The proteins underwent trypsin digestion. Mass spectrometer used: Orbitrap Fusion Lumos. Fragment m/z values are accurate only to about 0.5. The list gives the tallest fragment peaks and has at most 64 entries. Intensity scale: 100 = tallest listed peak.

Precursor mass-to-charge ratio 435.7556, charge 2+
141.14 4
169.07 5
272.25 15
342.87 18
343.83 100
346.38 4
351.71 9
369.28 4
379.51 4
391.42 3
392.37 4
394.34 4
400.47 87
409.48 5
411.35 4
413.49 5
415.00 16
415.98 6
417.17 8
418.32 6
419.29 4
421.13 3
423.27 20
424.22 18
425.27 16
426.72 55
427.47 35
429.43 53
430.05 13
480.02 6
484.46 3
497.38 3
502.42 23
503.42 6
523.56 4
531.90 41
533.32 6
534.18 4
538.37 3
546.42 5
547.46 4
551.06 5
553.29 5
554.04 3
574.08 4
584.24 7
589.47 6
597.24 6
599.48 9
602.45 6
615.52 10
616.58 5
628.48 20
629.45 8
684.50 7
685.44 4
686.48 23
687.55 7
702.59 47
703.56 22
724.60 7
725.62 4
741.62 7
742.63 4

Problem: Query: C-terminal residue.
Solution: K (lysine).

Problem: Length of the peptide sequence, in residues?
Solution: It contains 8 residues.

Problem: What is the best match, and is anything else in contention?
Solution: APSIQQVK
Probability correct: 99%
Other possibilities: -

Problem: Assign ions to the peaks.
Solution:
m/z 141.14: a2
m/z 169.07: b2
m/z 342.87: y6-H2O 2+
m/z 351.71: y6 2+
m/z 369.28: b4
m/z 400.47: y7 2+
m/z 426.72: precursor-H2O 2+
m/z 497.38: b5
m/z 502.42: y4
m/z 503.42: y4 13C
m/z 615.52: y5
m/z 616.58: y5 13C
m/z 684.50: y6-H2O
m/z 702.59: y6
m/z 703.56: y6 13C
m/z 724.60: b7
m/z 725.62: b7 13C

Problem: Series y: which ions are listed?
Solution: y4, y5, y6 and y7.

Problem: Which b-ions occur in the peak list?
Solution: b2, b4, b5 and b7.

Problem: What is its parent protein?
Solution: phosphopyruvate hydratase (SELMODRAFT_120189, D8SMH9), residues 2 to 9; the same sequence is also encoded elsewhere (other genes: 1).

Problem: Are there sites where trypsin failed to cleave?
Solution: None present.